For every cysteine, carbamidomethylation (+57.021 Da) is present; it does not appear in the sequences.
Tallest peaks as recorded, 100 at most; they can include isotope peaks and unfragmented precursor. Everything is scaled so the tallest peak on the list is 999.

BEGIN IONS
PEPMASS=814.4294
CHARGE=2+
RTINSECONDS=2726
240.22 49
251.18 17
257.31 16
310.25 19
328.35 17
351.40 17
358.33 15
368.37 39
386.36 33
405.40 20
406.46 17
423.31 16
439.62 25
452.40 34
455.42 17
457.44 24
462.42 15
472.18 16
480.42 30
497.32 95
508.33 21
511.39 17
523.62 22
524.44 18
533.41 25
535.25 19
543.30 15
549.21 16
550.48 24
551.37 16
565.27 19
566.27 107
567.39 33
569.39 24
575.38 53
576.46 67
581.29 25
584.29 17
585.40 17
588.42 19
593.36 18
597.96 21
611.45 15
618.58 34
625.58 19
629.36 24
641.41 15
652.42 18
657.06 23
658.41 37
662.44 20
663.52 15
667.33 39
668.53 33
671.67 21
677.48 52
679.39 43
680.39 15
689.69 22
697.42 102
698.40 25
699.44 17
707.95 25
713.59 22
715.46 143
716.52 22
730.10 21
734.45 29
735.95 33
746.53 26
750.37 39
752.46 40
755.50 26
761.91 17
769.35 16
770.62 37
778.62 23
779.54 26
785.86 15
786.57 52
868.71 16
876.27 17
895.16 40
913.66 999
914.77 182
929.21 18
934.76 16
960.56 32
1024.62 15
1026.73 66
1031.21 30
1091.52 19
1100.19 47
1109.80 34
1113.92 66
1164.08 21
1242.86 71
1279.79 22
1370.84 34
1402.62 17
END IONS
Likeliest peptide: EQQESLPPTVIASTK
Chance of being right: 0.99
Chemical formula: C70H118N18O26; Precursor error: -1.4 ppm; Intensity explained: 49%; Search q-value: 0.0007; Protein: Cyclin-dependent kinase 12 (Cdk12, Q9VP22); Organism: Drosophila melanogaster; Precursor neutral mass: 1626.844 Da
Explained peaks: 240.22 [b2-H2O], 368.37 [b3-H2O], 386.36 [b3], 457.44 [y9^2], 497.32 [b4-H2O], 618.58 [y6], 697.42 [b6-H2O], 715.46 [b6], 716.52 [b6 iso1], 913.66 [y9], 914.77 [y9 iso1], 1026.73 [y10], 1109.80 [b10], 1113.92 [y11], 1242.86 [y12], 1370.84 [y13]

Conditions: Organism(s): Drosophila melanogaster. The sample: strain: S2; material: cells, immunoprecipitated gel band. Cleaved with trypsin. The spectra come from LTQ Orbitrap Elite, and fragmentation was by CID. Expect fragment mass errors of up to 0.5 m/z.